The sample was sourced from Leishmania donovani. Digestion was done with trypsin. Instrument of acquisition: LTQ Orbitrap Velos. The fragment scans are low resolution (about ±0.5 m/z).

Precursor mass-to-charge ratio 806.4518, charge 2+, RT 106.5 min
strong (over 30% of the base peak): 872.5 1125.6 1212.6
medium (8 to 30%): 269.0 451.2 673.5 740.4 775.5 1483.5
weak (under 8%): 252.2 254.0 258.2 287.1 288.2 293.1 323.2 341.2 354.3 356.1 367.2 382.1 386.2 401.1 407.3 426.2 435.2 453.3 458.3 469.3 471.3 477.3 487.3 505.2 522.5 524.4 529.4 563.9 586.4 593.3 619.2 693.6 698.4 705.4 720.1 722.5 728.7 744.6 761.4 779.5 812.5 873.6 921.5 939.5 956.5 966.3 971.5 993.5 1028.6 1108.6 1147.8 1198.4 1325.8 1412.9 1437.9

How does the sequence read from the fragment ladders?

With a charge of 2+, the precursor at m/z 806.4518 amounts to 1610.889 Da as a neutral molecule.

The y ladder begins at 19.018 (water plus a proton) and is read from the C-terminus:
y2 288.2: +269.2 = a gap consistent with L/I + R
y4 458.3: +170.1 = a gap consistent with A + V, or G + L/I
y5 586.4: +128.1 = K/Q
y6 673.5: +87.1 = S
y7 744.6: +71.1 = A
y ion 872.5: +127.9 = a gap consistent with K/Q, or A + G
y ion 971.5: +99.0 = V
y ion 1028.6: +57.1 = G
y ion 1125.6: +97.0 = P
y ion 1212.6: +87.0 = S
y ion 1325.8: +113.2 = L/I
y ion 1412.9: +87.1 = S
Gap from the last y ion to MH+: 199.0 = a gap consistent with A + K/Q

b ladder (N-terminus first), start = proton (1.007):
b ion 287.1: +286.1 = a stretch that the mass alone does not identify
b ion 487.3: +200.2 = a gap consistent with A + E, or L/I + S, or T + V
b ion 740.4: +253.1 = a gap consistent with P + R
b ion 939.5: +199.1 = a gap consistent with A + K/Q
b ion 1437.9: +498.4 = a stretch that the mass alone does not identify
Subtract the last b ion from the whole peptide (MH+, less water): 156.0 = R

From b 1437.9, y 288.2 and the neutral mass: 113.2 = L/I

From these steps alone: [199.0]SLSPGV[127.9]AS(K/Q)[170.1]LR. Mass does not tell L from I, so L stands for either.

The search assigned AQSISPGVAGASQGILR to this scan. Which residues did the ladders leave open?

- AQ: calculated 199.096, observed 199.0
- AG: calculated 128.059, observed 127.9
- GI: calculated 170.106, observed 170.1
The peptide's calculated mass is 1610.874 Da.

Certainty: high
Fragment matches: 269.0 [b3-H2O]; 287.1 [b3]; 288.2 [y2]; 382.1 [b4-H2O]; 458.3 [y4]; 469.3 [b5-H2O]; 487.3 [b5]; 586.4 [y5]; 673.5 [y6]; 722.5 [b8-H2O]; 740.4 [b8]; 744.6 [y7]; 872.5 [y9]; 873.6 [y9 M+1]; 921.5 [b11-H2O]; 939.5 [b11]; 971.5 [y10]; 1028.6 [y11]; 1108.6 [y12-NH3]; 1125.6 [y12]; 1212.6 [y13]; 1325.8 [y14]; 1412.9 [y15]; 1437.9 [b16]